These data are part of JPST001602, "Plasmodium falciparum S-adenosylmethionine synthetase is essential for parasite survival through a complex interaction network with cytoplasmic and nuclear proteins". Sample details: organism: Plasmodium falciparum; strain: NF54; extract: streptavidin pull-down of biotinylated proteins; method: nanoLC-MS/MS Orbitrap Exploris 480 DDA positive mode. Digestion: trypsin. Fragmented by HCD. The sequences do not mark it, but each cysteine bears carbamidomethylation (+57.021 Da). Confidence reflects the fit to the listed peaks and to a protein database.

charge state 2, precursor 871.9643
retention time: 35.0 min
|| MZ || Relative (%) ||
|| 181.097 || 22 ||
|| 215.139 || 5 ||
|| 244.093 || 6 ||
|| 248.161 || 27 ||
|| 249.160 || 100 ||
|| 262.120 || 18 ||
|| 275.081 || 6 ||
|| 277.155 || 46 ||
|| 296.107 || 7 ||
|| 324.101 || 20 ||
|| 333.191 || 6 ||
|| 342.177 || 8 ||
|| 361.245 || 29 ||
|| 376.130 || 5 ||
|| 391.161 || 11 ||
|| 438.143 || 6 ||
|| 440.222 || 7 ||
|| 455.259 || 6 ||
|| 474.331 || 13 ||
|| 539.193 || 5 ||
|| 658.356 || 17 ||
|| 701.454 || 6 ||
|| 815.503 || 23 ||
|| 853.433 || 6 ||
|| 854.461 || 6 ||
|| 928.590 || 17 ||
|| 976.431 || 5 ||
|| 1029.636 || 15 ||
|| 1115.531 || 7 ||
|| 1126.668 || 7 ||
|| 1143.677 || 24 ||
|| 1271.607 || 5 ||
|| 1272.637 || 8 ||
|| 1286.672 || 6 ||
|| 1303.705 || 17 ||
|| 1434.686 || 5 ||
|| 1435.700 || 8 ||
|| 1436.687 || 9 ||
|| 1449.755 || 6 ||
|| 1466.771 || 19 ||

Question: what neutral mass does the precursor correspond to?
Evaluating 2 × (m/z − 1.00728) gives 1741.914 Da.

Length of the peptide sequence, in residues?
14 residues in total.

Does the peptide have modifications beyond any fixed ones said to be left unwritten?
No reportable modification.

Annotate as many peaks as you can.
248.161 y2; 361.245 y3; 474.331 y4; 701.454 y6; 815.503 y7; 928.590 y8; 1029.636 y9; 1143.677 y10; 1303.705 y11; 1466.771 y12; 277.155 b2; 440.222 b3; 1286.672 y11-NH3; 1449.755 y12-NH3; 249.160 a2; 215.139 int(TI); 275.081 int(CN); 296.107 int(YC-CO); 324.101 int(YC); 342.177 int(INN); 376.130 int(CNT); 438.143 int(YCN); 539.193 int(YCNT)

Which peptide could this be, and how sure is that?
YIYCNTINNLILTK
Probability: 99%

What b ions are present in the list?
b2 and b3.

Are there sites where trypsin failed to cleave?
The peptide contains none.

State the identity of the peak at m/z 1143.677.
The ion observed at m/z 1143.677 is y10. It represents the last 10 residues (NTINNLILTK), charge 1+.